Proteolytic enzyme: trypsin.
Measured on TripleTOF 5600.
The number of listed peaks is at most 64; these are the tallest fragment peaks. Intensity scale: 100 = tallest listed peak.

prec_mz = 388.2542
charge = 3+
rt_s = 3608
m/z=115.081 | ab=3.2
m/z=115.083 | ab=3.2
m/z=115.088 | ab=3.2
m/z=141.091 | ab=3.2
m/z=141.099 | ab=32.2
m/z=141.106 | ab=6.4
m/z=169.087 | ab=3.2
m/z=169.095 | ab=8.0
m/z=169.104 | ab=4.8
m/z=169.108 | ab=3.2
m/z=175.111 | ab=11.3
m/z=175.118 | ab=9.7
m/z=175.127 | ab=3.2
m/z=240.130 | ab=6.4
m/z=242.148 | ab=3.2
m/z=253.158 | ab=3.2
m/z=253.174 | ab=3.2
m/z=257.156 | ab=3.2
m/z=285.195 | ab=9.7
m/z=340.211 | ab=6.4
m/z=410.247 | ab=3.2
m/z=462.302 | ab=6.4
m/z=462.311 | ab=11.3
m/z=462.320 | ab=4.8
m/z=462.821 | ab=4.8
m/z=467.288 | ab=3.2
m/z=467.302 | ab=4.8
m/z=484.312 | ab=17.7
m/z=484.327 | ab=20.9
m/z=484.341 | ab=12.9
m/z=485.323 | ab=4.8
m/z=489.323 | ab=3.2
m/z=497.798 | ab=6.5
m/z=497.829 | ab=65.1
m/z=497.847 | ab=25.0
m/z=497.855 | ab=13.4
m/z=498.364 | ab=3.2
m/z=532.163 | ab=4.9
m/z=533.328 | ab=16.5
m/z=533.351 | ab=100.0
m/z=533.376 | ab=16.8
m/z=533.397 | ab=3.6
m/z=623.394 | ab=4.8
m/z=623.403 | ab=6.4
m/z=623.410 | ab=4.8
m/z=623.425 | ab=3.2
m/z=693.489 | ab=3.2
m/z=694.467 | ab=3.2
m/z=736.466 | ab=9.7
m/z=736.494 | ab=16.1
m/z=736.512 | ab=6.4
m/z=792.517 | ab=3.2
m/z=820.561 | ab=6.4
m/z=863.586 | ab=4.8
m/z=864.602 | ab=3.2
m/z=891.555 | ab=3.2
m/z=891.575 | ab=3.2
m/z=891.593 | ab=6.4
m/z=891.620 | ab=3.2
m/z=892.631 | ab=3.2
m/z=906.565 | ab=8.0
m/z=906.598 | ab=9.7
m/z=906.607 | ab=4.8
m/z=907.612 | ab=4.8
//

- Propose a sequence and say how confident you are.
  PAAGLLRPIVR
Conf.: 0.99

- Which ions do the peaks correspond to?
  y1	175.118
y4	484.327
y8^2	462.311
y9^2	497.829
y10^2	533.351
b2	169.095
b3	240.130
b5	410.247
b7^2	340.211
y4-NH3	467.302
y5-NH3	623.403
y6-NH3	736.494
y8-NH3	906.598
y9-NH3^2	489.323
int AGL	242.148

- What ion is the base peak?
  The peak at m/z 533.351 is assigned to y10^2, which represents the last 10 residues (AAGLLRPIVR), charge 2+.

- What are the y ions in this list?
  y1, y4, y8, y9 and y10.